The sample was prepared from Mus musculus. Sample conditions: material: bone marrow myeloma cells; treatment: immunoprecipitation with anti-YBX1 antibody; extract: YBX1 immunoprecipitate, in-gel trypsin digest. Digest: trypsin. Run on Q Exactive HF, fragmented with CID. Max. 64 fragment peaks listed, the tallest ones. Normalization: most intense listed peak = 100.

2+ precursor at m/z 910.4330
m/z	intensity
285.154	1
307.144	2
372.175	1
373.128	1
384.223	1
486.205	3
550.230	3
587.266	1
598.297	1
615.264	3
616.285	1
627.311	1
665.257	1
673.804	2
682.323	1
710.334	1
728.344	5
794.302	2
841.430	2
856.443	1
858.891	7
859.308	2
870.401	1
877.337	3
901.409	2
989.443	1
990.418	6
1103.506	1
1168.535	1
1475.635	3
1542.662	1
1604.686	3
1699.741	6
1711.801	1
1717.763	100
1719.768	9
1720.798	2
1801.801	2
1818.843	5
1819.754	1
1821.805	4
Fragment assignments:
b2 +[+57.0215]-VQ: 285.154
b3 +V: 384.223
b5 +QD: 627.311
b7 +NE: 870.401
precursor-H2O^2: 901.409
First choice: [+57.0215]-VQVQDNEGC[+57.0215]SVEATVK (prob. 0.40); alternatively something unlisted (prob. 0.60)